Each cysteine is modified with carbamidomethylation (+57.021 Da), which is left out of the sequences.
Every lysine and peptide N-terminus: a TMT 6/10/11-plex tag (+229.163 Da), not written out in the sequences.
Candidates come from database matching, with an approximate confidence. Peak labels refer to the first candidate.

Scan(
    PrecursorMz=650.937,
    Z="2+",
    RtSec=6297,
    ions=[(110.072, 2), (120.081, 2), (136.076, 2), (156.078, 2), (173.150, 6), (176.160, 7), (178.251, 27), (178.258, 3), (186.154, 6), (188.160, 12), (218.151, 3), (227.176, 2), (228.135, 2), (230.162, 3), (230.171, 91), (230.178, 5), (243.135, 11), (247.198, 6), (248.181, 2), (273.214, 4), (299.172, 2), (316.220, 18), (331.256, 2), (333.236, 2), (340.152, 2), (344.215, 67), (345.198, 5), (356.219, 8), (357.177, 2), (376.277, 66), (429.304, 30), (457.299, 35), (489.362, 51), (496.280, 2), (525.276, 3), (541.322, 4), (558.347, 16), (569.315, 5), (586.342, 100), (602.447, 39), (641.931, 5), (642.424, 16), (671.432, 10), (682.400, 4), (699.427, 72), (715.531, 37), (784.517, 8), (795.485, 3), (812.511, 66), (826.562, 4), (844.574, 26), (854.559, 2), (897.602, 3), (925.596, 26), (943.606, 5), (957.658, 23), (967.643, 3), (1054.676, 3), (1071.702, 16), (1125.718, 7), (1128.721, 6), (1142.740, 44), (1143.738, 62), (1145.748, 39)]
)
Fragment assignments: 376.277 y1, 489.362 y2, 602.447 y3, 715.531 y4, 844.574 y5, 957.658 y6, 344.215 b1, 457.299 b2, 586.342 b3, 699.427 b4, 812.511 b5, 925.596 b6, 826.562 y5-H2O, 569.315 b3-NH3, 682.400 b4-NH3, 795.485 b5-NH3, 316.220 a1, 429.304 a2, 558.347 a3, 671.432 a4, 784.517 a5, 897.602 a6, 641.931 precursor-H2O 2+, 642.424 precursor-NH3 2+, 227.176 int(LL), 243.135 int(LE), 356.219 int(LEL), 230.171 tag ion
Candidate: NLELLLK (prob. 99%)
PTMs: only the fixed ones
Molecular formula: C55[13C]8H111N11[15N]2O15
Calculated monoisotopic mass: 1299.8532 Da
Share of listed intensity explained: 73%
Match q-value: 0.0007
Protein match: Glycosyl transferase family 2 (Dhaf_4188, B8FTV3)
Residues: 186-192
Neutral mass: 1299.859 Da
Order taken from the database: none

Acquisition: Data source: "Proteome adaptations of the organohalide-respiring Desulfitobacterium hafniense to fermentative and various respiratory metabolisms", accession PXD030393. Taxonomy: Desulfitobacterium hafniense DCB-2. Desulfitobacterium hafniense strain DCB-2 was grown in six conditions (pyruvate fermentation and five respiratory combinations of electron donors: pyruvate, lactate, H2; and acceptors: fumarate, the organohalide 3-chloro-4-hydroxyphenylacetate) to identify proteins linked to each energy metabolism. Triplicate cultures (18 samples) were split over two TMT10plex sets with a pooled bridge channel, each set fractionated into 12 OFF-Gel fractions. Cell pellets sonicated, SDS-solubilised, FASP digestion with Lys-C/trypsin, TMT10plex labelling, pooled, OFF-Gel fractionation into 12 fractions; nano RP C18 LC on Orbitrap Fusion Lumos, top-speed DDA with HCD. Experimental condition: strain: DCB-2; material: cells; extract: OFF-Gel peptide fraction; fraction: 05. The sample was digested using trypsin. Mass spectrometer Orbitrap Fusion Lumos, fragmentation HCD.